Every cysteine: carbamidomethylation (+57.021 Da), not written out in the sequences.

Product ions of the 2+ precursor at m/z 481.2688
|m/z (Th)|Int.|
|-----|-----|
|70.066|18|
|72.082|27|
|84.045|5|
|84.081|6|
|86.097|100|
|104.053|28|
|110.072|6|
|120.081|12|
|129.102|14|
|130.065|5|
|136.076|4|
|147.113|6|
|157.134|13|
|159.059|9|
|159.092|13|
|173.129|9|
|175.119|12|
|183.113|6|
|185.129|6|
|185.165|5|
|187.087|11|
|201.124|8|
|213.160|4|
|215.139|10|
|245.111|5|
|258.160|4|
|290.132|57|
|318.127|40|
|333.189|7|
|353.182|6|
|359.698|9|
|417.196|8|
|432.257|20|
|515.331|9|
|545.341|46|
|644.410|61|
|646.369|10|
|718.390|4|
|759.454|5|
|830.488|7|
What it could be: {"MWVIVTGR": "very high"}
Modified residues: none | Calculated monoisotopic mass: 960.5215 Da | Error: +1.6 ppm | Explained intensity: 72% | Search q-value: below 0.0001 | From protein: DUF2314 domain-containing protein (H16_A3557, Q0K5V5) | Residues: 68-75 | Residues whose order the peaks leave open: T6-G7
Ions assigned:
72.08 → immonium V
86.10 → immonium L/I
104.05 → immonium M
159.09 → immonium W
173.13 → int. VT-CO
175.12 → y1
183.11 → int. VT-H2O
185.17 → int. VI-CO
201.12 → int. VT
213.16 → int. VI
290.13 → a2
318.13 → b2
333.19 → y3
417.20 → b3
432.26 → y4
545.34 → y5
644.41 → y6
830.49 → y7

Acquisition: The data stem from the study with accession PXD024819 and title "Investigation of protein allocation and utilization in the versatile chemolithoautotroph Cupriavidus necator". The sample was prepared from Cupriavidus necator H16. Sample details: strain: H16 (DSM 428); genome: GCA_000009285.2; material: whole cells; setting: chemostat steady state; medium: minimal medium, ammonium limitation (fructose carbon source); dilution rate: 0.25 per hour. The peptides result from digestion with trypsin. The instrument in this experiment was Q Exactive HF; ions were fragmented by HCD.